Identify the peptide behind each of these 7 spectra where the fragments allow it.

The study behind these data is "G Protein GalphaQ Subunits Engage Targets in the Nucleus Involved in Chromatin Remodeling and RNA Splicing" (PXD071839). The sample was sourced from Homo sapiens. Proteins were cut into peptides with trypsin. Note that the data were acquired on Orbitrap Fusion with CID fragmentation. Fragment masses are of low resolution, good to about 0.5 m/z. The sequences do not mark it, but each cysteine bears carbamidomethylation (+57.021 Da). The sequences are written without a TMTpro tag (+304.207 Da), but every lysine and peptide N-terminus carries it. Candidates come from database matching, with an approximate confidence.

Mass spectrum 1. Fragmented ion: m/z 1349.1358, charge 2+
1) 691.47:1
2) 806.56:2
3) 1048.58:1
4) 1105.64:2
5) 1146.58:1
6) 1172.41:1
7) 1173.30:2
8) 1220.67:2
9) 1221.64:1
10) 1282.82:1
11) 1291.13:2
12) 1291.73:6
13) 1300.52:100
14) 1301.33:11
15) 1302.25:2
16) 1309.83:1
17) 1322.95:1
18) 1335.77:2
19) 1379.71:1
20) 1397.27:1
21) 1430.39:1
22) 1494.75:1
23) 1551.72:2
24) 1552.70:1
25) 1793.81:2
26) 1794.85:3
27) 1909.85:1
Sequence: FLGS[Phospho]DLESEDDEELVEAFLR - 85% or anything else - 15%
Mods: phosphorylation on S4
Identified fragments: precursor-H3PO4^2 = 1300.52 | y15 iso1 = 1794.85 | y10 = 1220.67 | y13 = 1551.72 | y15 = 1793.81 | y9 = 1105.64 | b5-H3PO4 = 806.56 | y10 iso1 = 1221.64 | b7-H3PO4 = 1048.58 | y13 iso1 = 1552.70 | b7 = 1146.58 | b10-H3PO4 = 1379.71 | b11-H3PO4 = 1494.75 | b4-H3PO4 = 691.47

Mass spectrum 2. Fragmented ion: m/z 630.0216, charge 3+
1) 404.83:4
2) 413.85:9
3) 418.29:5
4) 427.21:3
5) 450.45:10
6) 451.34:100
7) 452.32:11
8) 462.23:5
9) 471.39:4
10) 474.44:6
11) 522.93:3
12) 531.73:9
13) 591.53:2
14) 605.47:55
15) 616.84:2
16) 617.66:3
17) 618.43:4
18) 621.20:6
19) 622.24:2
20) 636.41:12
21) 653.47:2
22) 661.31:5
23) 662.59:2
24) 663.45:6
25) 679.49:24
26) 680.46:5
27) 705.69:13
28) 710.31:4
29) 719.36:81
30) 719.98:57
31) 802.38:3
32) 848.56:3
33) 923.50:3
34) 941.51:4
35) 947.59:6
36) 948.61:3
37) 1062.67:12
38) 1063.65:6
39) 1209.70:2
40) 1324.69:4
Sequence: ISMPDVDFN[Deamidated]LK - 98%
Mods: deamidation on N9
Identified fragments: y1 = 451.34 | b10^2 = 719.36 | b8^2 = 605.47 | y3 = 679.49 | b7 = 1062.67 | b3 = 636.41 | y1 iso1 = 452.32 | b7^2 = 531.73 | y4^2 = 413.85 | b6^2 = 474.44 | b7 iso1 = 1063.65 | b6 = 947.59 | b1 = 418.29 | y3 iso1 = 680.46 | y5^2 = 471.39 | b9 = 1324.69 | y5 = 941.51 | b6 iso1 = 948.61 | b5 = 848.56 | b7-H2O^2 = 522.93 | b8 = 1209.70

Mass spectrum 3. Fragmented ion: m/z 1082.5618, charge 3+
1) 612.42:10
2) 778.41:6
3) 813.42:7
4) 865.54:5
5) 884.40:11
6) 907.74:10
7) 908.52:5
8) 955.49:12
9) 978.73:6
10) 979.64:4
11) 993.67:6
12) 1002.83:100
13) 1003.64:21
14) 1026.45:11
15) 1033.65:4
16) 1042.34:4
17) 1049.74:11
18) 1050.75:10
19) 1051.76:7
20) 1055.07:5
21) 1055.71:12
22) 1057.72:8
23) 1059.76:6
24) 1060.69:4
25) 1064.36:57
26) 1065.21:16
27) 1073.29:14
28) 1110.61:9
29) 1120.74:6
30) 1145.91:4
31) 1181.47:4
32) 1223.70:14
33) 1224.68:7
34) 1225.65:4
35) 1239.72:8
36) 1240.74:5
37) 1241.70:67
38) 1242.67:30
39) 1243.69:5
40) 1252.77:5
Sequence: DYTEIDSIPPLPLYALLAADQDTSYR via the M+1 peak - 60% or anything else - 40%
Identified fragments: y18^2 = 1002.83 | b8 = 1241.70 | b8 iso1 = 1242.67 | b8-H2O = 1223.70 | y8 = 955.49 | y7 = 884.40 | y9 = 1026.45 | b17^2 or b7-H2O = 1110.61 | b4 = 813.42 | b8-H2O iso1 = 1224.68 | y18-H2O^2 = 993.67 | y11 = 1252.77

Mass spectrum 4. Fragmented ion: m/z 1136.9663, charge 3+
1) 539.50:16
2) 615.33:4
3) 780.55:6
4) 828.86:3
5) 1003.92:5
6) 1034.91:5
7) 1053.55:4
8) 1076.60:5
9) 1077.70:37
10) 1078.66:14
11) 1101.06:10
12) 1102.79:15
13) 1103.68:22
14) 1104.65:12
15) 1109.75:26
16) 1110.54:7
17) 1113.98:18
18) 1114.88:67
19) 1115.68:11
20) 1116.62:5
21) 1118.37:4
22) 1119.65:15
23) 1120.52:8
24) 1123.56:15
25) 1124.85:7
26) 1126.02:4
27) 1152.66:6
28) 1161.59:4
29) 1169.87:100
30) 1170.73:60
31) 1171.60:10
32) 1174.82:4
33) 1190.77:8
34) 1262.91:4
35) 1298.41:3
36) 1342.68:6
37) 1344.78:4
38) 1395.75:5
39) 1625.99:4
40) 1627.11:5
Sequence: YFPAGNVVNEGFFEENVLPPKK via the M+1 peak - 80% or YFPAGNVVNEGFFEEN[Deamidated]VLPPKK - 10% or anything else - 10%
Identified fragments (top candidate): y4 = 1077.70 | b17^2 = 1109.75 | y4^2 = 539.50 | y14-H2O^2 = 1119.65 | y4 iso1 = 1078.66 | y5 = 1190.77 | b8 = 1152.66 | b10 = 1395.75 | b7 = 1053.55 | b2 = 615.33

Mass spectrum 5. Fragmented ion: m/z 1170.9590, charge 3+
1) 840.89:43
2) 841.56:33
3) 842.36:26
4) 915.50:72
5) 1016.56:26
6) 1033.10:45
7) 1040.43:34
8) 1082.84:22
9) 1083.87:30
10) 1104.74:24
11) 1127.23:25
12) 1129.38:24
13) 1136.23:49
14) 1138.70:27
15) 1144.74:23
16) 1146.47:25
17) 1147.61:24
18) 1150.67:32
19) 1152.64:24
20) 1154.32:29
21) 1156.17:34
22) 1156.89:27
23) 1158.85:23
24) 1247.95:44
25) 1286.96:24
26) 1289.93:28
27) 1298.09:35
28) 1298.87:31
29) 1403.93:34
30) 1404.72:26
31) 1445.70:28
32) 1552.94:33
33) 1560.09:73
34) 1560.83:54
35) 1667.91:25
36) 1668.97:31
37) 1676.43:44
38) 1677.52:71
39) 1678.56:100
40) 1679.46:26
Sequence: SPGGTPLTNKENMETGTGLTPVMTQALR via the M+1 peak - 85% or anything else - 15%
Mods: only the fixed ones
Identified fragments: y27^2 = 1560.09 | y8 = 915.50 | b14^2 = 1033.10 | b19^2 or y20^2 = 1247.95 | b20^2 = 1298.09 | y23^2 = 1403.93 | y27^3 = 1040.43 | b15^2 = 1083.87 | y14 = 1445.70 | y9 = 1016.56 | b9 or y10 = 1129.38

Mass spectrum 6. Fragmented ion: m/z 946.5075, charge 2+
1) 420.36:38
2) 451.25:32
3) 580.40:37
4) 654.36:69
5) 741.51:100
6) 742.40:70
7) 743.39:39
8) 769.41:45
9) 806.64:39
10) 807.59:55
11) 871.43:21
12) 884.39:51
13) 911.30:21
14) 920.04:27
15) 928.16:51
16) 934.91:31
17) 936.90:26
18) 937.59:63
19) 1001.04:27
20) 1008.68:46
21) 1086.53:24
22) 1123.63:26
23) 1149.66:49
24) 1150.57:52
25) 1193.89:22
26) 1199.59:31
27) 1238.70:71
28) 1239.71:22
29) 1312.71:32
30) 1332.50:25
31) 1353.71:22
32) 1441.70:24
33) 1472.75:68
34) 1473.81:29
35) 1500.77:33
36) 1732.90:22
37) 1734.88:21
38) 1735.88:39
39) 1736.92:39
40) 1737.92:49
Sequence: SFN[Deamidated]DDAMLIEK - 99%
Mods: deamidation on N3
Identified fragments: y8 = 1238.70 | b3 = 654.36 | b5 = 884.39 | y6 = 1008.68 | b4 = 769.41 | y4 = 806.64 | y2 = 580.40 | y10 = 1500.77 | y1 = 451.25 | b9 = 1312.71 | b8 = 1199.59 | y7 = 1123.63 | b7 = 1086.53 | b10 = 1441.70 | y8 iso1 = 1239.71 | y9 = 1353.71

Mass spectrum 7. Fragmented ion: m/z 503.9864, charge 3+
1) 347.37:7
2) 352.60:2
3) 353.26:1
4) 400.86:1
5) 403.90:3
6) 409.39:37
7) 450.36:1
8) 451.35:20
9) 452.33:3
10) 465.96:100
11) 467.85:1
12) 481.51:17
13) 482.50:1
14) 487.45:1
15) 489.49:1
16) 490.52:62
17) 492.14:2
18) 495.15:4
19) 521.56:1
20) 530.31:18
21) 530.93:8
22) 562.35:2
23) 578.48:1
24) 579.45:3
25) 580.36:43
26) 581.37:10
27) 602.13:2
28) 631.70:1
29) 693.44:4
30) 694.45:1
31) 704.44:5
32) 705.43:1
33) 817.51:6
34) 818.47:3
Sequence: SIAQLIEK - 80% or anything else - 20%
Identified fragments: b6^2 = 465.96 | y2 = 580.36 | b5^2 = 409.39 | y1 = 451.35 | b7^2 = 530.31 | y2 iso1 = 581.37 | y3^2 = 347.37 | b5 = 817.51 | b4 = 704.44 | y3 = 693.44 | y1 iso1 = 452.33 | y4^2 = 403.90 | b5 iso1 = 818.47 | y3 iso1 = 694.45 | b4 iso1 = 705.43